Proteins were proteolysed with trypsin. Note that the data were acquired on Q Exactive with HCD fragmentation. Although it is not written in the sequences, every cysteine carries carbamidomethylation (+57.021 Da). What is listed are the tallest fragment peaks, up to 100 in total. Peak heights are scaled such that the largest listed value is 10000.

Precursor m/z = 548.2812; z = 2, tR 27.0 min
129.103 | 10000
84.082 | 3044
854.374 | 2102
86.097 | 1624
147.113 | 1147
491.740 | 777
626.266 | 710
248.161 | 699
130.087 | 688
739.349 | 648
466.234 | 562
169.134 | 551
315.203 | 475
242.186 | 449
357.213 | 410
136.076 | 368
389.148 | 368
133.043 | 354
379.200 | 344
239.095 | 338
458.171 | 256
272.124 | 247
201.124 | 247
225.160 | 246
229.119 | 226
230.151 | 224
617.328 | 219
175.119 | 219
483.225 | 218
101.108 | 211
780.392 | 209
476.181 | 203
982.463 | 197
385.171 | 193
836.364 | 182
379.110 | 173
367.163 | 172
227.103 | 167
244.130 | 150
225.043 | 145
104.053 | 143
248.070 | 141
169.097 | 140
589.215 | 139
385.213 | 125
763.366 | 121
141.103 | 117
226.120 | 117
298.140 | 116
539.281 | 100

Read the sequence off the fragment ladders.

The precursor at m/z 548.2812, charge 2+, has a neutral mass of 1094.548 Da.

y ladder (C-terminus first), start = water + proton (19.018):
y1 147.113: +128.095 = K
y2 248.161: +101.048 = T
y3 379.200: +131.039 = M
y4 466.234: +87.034 = S
y5 626.266: +160.032 = C(+57.02)
y6 739.349: +113.083 = L/I
y7 854.374: +115.025 = D
y8 982.463: +128.089 = K
Going from the last y ion to the whole peptide (MH+): 113.09 = L/I

Series: b; read from: N-terminus; start: a proton (1.007):
b2 242.186: +241.179 = a gap that may be K + L/I (this step gives no order)
b3 357.213: +115.027 = D

Match = LKDICSMTK, mass (calc.) = 1094.546 Da. The steps do not tell L from I, so the letters chosen there are not shown by the ladders.

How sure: confident, 99%
Fragment assignments:
84.082 → imm K-NH3
86.097 → imm L/I
101.108 → imm K
104.053 → imm M
129.103 → y1-H2O
130.087 → y1-NH3
133.043 → imm C(cam)
147.113 → y1
225.160 → b2-NH3
230.151 → y2-H2O
242.186 → b2
248.161 → y2
357.213 → b3
379.110 → int CSM
379.200 → y3
389.148 → int DIC
466.234 → y4
476.181 → int DICS
483.225 → y8-NH3^2
491.740 → y8^2
539.281 → precursor-H2O^2
626.266 → y5
739.349 → y6
836.364 → y7-H2O
854.374 → y7
982.463 → y8